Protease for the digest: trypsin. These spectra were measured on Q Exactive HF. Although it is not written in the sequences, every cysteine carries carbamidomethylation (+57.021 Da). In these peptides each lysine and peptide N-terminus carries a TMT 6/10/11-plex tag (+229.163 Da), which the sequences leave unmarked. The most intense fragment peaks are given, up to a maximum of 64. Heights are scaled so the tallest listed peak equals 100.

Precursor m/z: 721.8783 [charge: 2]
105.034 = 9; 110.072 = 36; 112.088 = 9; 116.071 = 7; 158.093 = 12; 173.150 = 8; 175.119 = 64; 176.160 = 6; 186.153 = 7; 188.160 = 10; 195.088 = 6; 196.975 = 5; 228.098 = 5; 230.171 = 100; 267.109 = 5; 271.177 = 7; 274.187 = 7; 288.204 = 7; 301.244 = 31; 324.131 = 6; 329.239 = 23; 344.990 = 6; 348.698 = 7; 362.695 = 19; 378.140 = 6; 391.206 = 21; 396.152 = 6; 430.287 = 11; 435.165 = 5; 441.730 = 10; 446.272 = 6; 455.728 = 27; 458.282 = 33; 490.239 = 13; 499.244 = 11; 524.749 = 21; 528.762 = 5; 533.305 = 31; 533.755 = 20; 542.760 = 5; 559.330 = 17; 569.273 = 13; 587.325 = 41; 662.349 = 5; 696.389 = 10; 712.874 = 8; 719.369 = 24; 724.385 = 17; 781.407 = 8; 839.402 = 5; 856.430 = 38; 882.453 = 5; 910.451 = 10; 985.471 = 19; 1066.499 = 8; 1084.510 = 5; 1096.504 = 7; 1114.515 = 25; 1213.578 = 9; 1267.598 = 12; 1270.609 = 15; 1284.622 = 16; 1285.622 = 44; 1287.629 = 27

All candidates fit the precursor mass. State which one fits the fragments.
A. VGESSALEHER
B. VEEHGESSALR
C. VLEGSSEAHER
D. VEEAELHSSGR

B - VEEHGESSALR. b and y ion matches: 3 for A, 20 for B, 3 for C and 7 for D.

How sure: 99%
Peak assignments:
110.07  H immonium
112.09  R-NH3 immonium
158.09  y1-NH3
175.12  y1
195.09  HG internal
230.17  cleaved tag
267.11  EH internal
271.18  y2-NH3
288.20  y2
301.24  a1
324.13  EHG internal
329.24  b1
378.14  EEH-H2O internal
391.21  b5^2+
396.15  EEH internal
430.29  a2
446.27  y4
455.73  b6^2+
458.28  b2
490.24  b7-H2O^2+
499.24  b7^2+
533.31  y5
533.76  b8-H2O^2+
542.76  b8^2+
559.33  a3
569.27  b9-H2O^2+
587.33  b3
662.35  y6
696.39  a4
712.87  prec-H2O^2+
719.37  y7
724.39  b4
781.41  b5
839.40  y8-NH3
856.43  y8
882.45  a6
910.45  b6
985.47  y9
1066.50  b8-H2O
1084.51  b8
1096.50  y10-H2O
1114.52  y10